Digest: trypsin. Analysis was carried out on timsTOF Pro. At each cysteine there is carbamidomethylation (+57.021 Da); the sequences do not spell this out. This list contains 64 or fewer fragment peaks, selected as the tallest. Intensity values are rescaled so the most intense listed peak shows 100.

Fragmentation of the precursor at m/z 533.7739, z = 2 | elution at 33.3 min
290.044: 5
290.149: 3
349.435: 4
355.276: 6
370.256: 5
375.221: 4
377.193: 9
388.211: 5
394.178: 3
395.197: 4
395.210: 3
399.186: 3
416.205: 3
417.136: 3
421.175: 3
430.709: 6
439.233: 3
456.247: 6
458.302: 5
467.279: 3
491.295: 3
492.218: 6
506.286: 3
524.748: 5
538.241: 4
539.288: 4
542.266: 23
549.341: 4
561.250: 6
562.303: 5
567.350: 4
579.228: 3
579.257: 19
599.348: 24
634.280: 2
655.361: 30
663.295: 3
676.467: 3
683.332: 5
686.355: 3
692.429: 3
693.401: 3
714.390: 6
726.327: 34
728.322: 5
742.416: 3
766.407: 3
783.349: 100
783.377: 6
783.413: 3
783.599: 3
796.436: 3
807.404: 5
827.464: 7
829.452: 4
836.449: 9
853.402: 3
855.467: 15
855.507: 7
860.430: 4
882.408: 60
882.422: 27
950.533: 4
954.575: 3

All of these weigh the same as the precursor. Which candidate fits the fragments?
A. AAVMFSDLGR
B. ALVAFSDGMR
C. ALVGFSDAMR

Pick C, ALVGFSDAMR. How many b and y ions does each candidate match? 0 for A, 2 for B and 6 for C.

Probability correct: 99%
Assigned peaks: y3 (377.193) | y4 (492.218) | y5-H2O (561.250) | y5 (579.257) | y6 (726.327) | y7 (783.349) | y8 (882.408)